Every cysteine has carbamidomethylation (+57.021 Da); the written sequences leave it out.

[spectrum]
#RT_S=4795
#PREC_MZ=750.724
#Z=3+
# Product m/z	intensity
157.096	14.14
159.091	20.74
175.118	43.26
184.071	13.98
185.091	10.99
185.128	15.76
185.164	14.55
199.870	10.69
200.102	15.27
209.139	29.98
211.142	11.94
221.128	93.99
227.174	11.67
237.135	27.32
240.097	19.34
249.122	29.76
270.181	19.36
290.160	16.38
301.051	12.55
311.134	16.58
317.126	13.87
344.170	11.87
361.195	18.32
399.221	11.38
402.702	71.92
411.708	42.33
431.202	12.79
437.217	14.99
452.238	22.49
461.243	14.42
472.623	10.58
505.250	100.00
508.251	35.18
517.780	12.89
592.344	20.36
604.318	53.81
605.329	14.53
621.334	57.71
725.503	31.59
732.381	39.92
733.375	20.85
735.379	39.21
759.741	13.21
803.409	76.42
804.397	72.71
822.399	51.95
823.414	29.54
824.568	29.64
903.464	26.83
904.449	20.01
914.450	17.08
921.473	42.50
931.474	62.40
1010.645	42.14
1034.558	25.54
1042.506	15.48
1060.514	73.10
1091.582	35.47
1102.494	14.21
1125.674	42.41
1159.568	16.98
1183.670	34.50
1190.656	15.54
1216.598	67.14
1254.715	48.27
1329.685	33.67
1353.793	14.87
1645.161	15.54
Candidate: HVAEALNSVLGVEQAQVGSWR (near certain)
Formula: C98H156N30O31
Monoisotopic mass: 2249.1553 Da
Matched intensity: 69%
Bonds covered: 17 of 20
Organism: Nitrospira moscoviensis
Measured neutral mass: 2249.150 Da
Residues whose order the peaks leave open: H1-V2, A3-E4, G18-S19
Labelled peaks: 157.096 = int(GV) | 159.091 = W immonium | 175.118 = y(1) | 185.128 = int(AL) | 200.102 = int(QA) | 209.139 = a(2) | 237.135 = b(2) | 270.181 = int(VLG) | 290.160 = b(3)-18 | 344.170 = y(2)-17 | 361.195 = y(2) | 399.221 = int(LGVE) | 402.702 = b(8)-18^2 | 411.708 = b(8)^2 | 431.202 = y(3)-17 | 437.217 = b(4) | 452.238 = b(9)-18^2 | 461.243 = b(9)^2 | 505.250 = y(4) | 508.251 = b(5) | 517.780 = b(10)^2 | 604.318 = y(5) | 621.334 = b(6) | 732.381 = y(6) | 735.379 = b(7) | 803.409 = y(7) | 804.397 = b(8)-18 | 822.399 = b(8) | 903.464 = b(9)-18 | 904.449 = b(9)-17 | 914.450 = y(8)-17 | 921.473 = b(9) | 931.474 = y(8) | 1034.558 = b(10) | 1042.506 = y(9)-18 | 1060.514 = y(9) | 1091.582 = b(11) | 1159.568 = y(10) | 1190.656 = b(12) | 1216.598 = y(11) | 1329.685 = y(12)

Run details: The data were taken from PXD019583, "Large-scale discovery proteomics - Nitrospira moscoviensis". Sample origin: Nitrospira moscoviensis. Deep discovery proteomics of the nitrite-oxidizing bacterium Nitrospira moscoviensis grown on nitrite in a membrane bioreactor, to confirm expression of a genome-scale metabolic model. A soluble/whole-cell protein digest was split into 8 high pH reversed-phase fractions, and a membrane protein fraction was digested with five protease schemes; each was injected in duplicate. Sample details: run type: fraction series; strain: M-1; genome: NZ_CP011801.1; material: cells; medium: NOB mineral salts medium with nitrite; setting: membrane bioreactor, steady state; extract: soluble protein fraction, high pH reversed-phase fractionated; fraction: high pH fraction 7. Digestion protease: trypsin. Mass spectrometer used: Q Exactive.